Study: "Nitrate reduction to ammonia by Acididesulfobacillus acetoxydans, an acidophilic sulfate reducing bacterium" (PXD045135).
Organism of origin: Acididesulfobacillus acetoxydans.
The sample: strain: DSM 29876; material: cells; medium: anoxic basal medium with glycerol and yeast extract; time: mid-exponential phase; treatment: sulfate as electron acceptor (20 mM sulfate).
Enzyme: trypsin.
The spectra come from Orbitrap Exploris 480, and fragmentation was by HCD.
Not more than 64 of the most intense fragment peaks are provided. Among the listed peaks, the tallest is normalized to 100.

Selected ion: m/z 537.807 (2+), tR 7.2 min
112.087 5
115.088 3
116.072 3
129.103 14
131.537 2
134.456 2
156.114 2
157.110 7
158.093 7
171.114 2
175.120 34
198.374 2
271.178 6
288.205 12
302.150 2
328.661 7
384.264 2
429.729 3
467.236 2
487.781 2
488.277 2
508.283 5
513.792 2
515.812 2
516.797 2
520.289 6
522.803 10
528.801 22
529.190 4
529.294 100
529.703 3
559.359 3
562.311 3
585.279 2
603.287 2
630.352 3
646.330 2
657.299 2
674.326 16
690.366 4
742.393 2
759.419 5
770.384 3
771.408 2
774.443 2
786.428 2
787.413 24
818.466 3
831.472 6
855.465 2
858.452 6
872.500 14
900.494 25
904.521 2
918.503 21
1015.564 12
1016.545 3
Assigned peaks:
175.120,y1 +R
288.205,y2 +L
559.359,y5 +SAL
774.443,y7 +SQ
831.472,y8 +G
918.503,y9 +S
603.287,b6
302.150,b6^2+
674.326,b7 +A
787.413,b8 +L
900.494,b9 +L
157.110,y1-H2O
158.093,y1-NH3
271.178,y2-NH3
384.264,y3-NH3
585.279,b6-H2O
657.299,b7-NH3
328.661,b7-H2O^2+
770.384,b8-NH3
646.330,a7
759.419,a8
872.500,a9
528.801,parent-H2O^2+
529.294,parent-NH3^2+
112.087,imm R-NH3
Matches: {"RSGSQSALLR": "99%"}
Modifications: none
Elemental formula: C43H79N17O15
Monoisotopic mass: 1073.5942 Da
Intensity explained: 74%
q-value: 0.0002
Organism: Acididesulfobacillus acetoxydans
Observed mass: 1073.599 Da
Stretches of unproven order: S4-Q5